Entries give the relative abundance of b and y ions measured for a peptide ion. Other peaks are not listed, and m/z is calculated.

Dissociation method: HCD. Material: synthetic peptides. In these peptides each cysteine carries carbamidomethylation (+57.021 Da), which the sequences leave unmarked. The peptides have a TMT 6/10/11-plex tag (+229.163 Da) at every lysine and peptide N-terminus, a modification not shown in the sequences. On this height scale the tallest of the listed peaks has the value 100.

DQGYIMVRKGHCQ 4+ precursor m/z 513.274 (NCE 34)
[147.08, 13] [y1] [307.11, 11] [y2] [345.20, 26] [b1] [415.56, 3] [y8 3+] [444.17, 1] [y3]
[453.25, 5] [y9 3+] [473.26, 17] [b2] [507.61, 1] [y10 3+] [507.78, 6] [y6 2+] [530.28, 94] [b3]
[536.31, 9] [b10 3+] [557.31, 22] [y7 2+] [582.00, 34] [b11 3+] [596.82, 1] [b8 2+] [622.83, 100] [y8 2+]
[635.34, 3] [b12 3+] [679.37, 65] [y9 2+] [693.34, 38] [b4] [760.91, 7] [y10 2+] [789.42, 6] [y11 2+]
[803.96, 1] [b10 2+] [806.42, 6] [b5]

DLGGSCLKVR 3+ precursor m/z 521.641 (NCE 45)
[175.12, 100] [y1] [274.19, 15] [y2] [345.20, 91] [b1] [372.77, 4] [y4 2+] [458.28, 31] [b2]
[515.30, 35] [b3] [524.81, 7] [y7 2+] [553.32, 19] [y8 2+] [572.32, 49] [b4] [609.86, 42] [y9 2+]
[645.37, 14] [b8 2+] [659.36, 46] [b5] [744.53, 4] [y4] [819.39, 35] [b6] [932.47, 18] [b7]
[991.59, 4] [y6] [1048.61, 8] [y7] [1105.63, 20] [y8] [1218.72, 4] [y9]

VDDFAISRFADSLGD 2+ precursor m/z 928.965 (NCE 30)
[304.15, 1] [y3] [329.24, 11] [b1] [444.27, 20] [b2] [559.29, 43] [b3] [567.31, 7] [b8 2+]
[640.85, 3] [b9 2+] [676.36, 5] [b10 2+] [706.36, 4] [b4] [733.88, 100] [b11 2+] [777.40, 19] [b5]
[833.94, 13] [b13 2+] [862.45, 18] [b14 2+] [880.42, 1] [y8] [890.48, 11] [b6] [967.45, 4] [y9]
[977.51, 3] [b7] [1080.53, 2] [y10] [1151.57, 3] [y11] [1298.64, 20] [y12] [1413.66, 8] [y13]
[1528.69, 5] [y14]

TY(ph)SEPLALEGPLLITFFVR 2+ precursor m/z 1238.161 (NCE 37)
[175.12, 73] [y1] [331.22, 38] [b1] [421.26, 14] [y3] [568.32, 13] [y4] [574.25, 19] [b2]
[661.28, 33] [b3] [669.37, 30] [y5] [782.46, 12] [y6] [790.32, 100] [b4] [887.37, 11] [b5]
[895.54, 18] [y7] [1000.46, 52] [b6] [1071.50, 46] [b7] [1105.68, 19] [y9] [1162.70, 77] [y10]
[1184.58, 20] [b8] [1291.74, 34] [y11] [1313.62, 19] [b9] [1370.64, 16] [b10] [1404.82, 25] [y12]
[1475.86, 33] [y13] [1588.95, 9] [y14] [1686.00, 71] [y15]

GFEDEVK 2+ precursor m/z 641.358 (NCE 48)
[287.19, 58] [b1] [376.28, 69] [y1] [434.26, 27] [b2] [475.34, 28] [y2] [563.30, 26] [b3]
[604.39, 21] [y3] [678.33, 100] [b4] [719.41, 8] [y4] [807.37, 36] [b5] [848.46, 4] [y5]
[906.44, 5] [b6] [995.52, 1] [y6]

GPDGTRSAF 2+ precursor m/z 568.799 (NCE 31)
[166.09, 9] [y1] [237.12, 4] [y2] [287.19, 12] [b1] [384.24, 2] [b2] [407.22, 20] [b6 2+]
[425.71, 2] [y8 2+] [450.74, 8] [b7 2+] [480.26, 1] [y4] [486.26, 12] [b8 2+] [499.27, 85] [b3]
[556.29, 6] [b4] [581.30, 1] [y5] [638.33, 100] [y6] [657.34, 6] [b5] [753.35, 7] [y7]
[850.41, 12] [y8]

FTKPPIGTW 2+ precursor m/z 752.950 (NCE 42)
[205.10, 22] [y1] [306.14, 8] [y2] [363.17, 3] [y3] [377.24, 48] [b1] [466.80, 30] [b4 2+]
[476.25, 2] [y4] [478.29, 37] [b2] [515.33, 3] [b5 2+] [571.87, 19] [b6 2+] [573.30, 19] [y5]
[600.38, 15] [b7 2+] [650.91, 4] [b8 2+] [670.36, 100] [y6] [835.54, 16] [b3] [932.60, 2] [b4]
[1027.61, 3] [y7] [1128.66, 2] [y8]

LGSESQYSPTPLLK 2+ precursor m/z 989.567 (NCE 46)
[343.25, 77] [b1] [376.28, 100] [y1] [400.28, 57] [b2] [487.31, 54] [b3] [489.36, 52] [y2]
[602.44, 11] [y3] [616.35, 77] [b4] [699.50, 42] [y4] [703.38, 48] [b5] [800.54, 3] [y5]
[831.44, 57] [b6] [897.60, 4] [y6] [984.63, 1] [y7] [994.50, 15] [b7] [1081.54, 8] [b8]

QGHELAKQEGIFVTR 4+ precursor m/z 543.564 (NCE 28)
[120.08, 2] [immonium F] [175.12, 4] [y1] [261.66, 4] [y4 2+] [276.17, 5] [y2] [276.66, 45] [b3 2+]
[341.18, 100] [b4 2+] [358.23, 1] [b1] [375.24, 6] [y3] [397.72, 33] [b5 2+] [408.25, 46] [b7 3+]
[415.25, 6] [b2] [433.24, 19] [b6 2+] [450.93, 31] [b8 3+] [475.26, 1] [y8 2+] [493.95, 46] [b9 3+]
[497.63, 2] [y11 3+] [512.96, 24] [b10 3+] [522.30, 16] [y4] [540.65, 2] [y12 3+] [550.65, 12] [b11 3+]
[552.31, 10] [b3] [599.67, 3] [b12 3+] [611.87, 4] [b7 2+] [635.39, 2] [y5] [653.89, 13] [y9 2+]
[681.35, 2] [b4] [689.41, 24] [y10 2+] [692.41, 12] [y6] [740.42, 1] [b9 2+] [745.95, 20] [y11 2+]
[768.93, 2] [b10 2+] [810.47, 11] [y12 2+] [821.45, 4] [y7] [825.47, 2] [b11 2+] [949.51, 4] [y8]

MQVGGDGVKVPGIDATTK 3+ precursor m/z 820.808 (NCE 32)
[361.21, 10] [b1] [376.28, 12] [y1] [477.32, 6] [y2] [489.27, 13] [b2] [516.30, 9] [y8 2+]
[578.37, 6] [y3] [588.34, 10] [b3] [649.41, 28] [y4] [665.88, 58] [b9 2+] [715.42, 100] [b10 2+]
[744.46, 8] [y10 2+] [763.94, 3] [b11 2+] [764.44, 14] [y5] [792.45, 8] [b12 2+] [817.41, 32] [b6]
[822.51, 55] [y12 2+] [848.99, 6] [b13 2+] [877.52, 3] [y6] [906.51, 28] [b14 2+] [908.53, 4] [y14 2+]
[934.54, 5] [y7] [937.04, 12] [y15 2+] [942.03, 3] [b15 2+] [973.50, 5] [b8] [986.58, 7] [y16 2+]
[992.55, 3] [b16 2+] [1031.59, 49] [y8] [1050.61, 6] [y17 2+] [1130.66, 7] [y9] [1429.82, 3] [b10]

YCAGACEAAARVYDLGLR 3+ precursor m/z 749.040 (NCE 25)
[175.12, 10] [y1] [345.22, 1] [y3] [393.23, 3] [b1] [458.31, 80] [y4] [553.26, 2] [b2]
[573.34, 1] [y5] [602.84, 14] [y11 2+] [624.30, 1] [b3] [667.36, 1] [y12 2+] [681.32, 2] [b4]
[705.83, 2] [b11 2+] [736.40, 4] [y6] [752.36, 3] [b5] [811.41, 1] [y15 2+] [835.47, 3] [y7]
[836.89, 1] [b13 2+] [846.93, 2] [y16 2+] [894.41, 100] [b14 2+] [912.39, 1] [b6] [950.95, 4] [b15 2+]
[979.46, 5] [b16 2+] [1036.00, 9] [b17 2+] [1041.43, 5] [b7] [1112.47, 2] [b8]